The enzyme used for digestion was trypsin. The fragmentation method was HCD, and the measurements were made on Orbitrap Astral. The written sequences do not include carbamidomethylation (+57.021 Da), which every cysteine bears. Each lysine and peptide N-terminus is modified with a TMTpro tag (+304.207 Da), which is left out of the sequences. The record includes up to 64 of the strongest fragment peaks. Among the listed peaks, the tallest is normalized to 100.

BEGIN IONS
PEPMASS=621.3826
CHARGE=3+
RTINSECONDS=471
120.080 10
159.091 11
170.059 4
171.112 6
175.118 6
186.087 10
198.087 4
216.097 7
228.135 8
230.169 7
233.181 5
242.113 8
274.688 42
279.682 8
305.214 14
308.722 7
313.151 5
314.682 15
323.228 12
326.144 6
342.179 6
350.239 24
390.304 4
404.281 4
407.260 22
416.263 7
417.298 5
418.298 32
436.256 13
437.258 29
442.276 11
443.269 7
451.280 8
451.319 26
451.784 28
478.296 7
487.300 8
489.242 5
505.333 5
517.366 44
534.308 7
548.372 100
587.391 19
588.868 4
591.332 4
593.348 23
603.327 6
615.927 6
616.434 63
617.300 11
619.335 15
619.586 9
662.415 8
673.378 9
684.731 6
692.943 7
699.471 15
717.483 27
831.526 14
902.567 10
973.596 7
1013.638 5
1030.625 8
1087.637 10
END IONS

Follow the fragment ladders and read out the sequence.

The neutral mass calculated from the precursor m/z 621.3826 and charge 3+ is 1861.126 Da.

The y series goes from the C-terminus, and its starting value is water plus a proton (19.018):
y1 451.319: +432.301 = K(+304.21)
y2 548.372: +97.053 = P
y3 662.415: +114.043 = N
Between the last y ion and the whole peptide (MH+): 1199.72 = a gap, left open

b ladder, starting at 1.007 for a proton, read from the N-terminus:
b1 418.298: +417.291 = L/I with the terminal +304.21
b2 517.366: +99.068 = V
b3 616.434: +99.068 = V
b4 717.483: +101.049 = T
b5 831.526: +114.043 = N
b6 902.567: +71.041 = A
b7 973.596: +71.029 = A
b8 1030.625: +57.029 = G
b9 1087.637: +57.012 = G

From b 1087.637, y 662.415 and the neutral mass: 113.09 = L/I

The matched peptide reads LVVTNAAGGLNPK and has a calculated mass of 1861.128 Da. The mass differences alone cannot distinguish L from I.

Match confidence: 99%
Annotation:
  171.112 GL internal
  186.087 NA internal
  198.087 TN-H2O internal
  216.097 TN internal
  228.135 LN internal
  274.688 y2++
  305.214 cleaved tag
  342.179 GGLN internal
  390.304 a1
  418.298 b1
  451.319 y1
  517.366 b2
  548.372 y2
  616.434 b3
  662.415 y3
  699.471 b4-H2O
  717.483 b4
  831.526 b5
  902.567 b6
  973.596 b7
  1030.625 b8
  1087.637 b9